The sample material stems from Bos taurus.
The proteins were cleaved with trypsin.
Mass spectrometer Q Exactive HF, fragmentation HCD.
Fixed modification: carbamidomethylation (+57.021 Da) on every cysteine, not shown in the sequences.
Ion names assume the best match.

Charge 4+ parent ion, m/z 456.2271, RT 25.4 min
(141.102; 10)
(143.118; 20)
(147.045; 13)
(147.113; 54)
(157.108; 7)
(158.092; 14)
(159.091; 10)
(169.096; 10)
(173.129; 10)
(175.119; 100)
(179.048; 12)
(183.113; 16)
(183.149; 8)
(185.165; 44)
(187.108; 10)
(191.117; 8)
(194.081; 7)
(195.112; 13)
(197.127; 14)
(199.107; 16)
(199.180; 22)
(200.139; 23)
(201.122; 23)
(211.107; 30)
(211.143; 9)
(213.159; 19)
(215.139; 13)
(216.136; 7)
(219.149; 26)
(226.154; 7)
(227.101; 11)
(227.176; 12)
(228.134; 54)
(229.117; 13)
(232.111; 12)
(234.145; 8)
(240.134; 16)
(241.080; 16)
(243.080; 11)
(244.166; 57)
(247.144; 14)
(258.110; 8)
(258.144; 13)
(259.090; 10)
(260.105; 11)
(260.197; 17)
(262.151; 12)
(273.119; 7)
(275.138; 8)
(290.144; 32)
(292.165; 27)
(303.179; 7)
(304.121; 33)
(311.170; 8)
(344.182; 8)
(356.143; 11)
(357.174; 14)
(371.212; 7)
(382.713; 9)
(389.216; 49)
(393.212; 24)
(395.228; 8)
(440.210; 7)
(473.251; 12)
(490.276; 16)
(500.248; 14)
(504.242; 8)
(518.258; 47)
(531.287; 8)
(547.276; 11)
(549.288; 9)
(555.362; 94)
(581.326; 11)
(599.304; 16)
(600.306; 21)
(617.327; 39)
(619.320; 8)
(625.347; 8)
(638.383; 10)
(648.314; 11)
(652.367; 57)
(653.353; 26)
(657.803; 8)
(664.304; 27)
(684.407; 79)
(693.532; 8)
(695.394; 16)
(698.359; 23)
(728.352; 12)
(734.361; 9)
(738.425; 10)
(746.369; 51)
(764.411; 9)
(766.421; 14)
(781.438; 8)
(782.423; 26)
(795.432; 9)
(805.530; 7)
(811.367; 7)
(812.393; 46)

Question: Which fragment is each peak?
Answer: y(1) +R = 175.119, y(2) +D = 290.144, y(3) +V = 389.216, y(3)^2 = 195.112, y(4) +E = 518.258, y(5) +V = 617.327, y(6) +E = 746.369, y(8)^2 +AK = 473.251, b(2) +YK = 292.165, b(3) +T = 393.212, b(4) +P = 490.276, b(5) +E = 619.320, y(1)-H2O = 157.108, y(1)-NH3 = 158.092, y(2)-NH3 = 273.119, y(4)-H2O = 500.248, y(5)-H2O = 599.304, y(5)-NH3 = 600.306, y(6)-H2O = 728.352, y(11)-H2O^2 = 657.803, b(2)-NH3 = 275.138, internal-PEE = 356.143

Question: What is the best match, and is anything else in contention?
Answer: YKTPEEEAKEVEVDR
Match confidence: high, 99%

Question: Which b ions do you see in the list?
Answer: b2, b3, b4 and b5.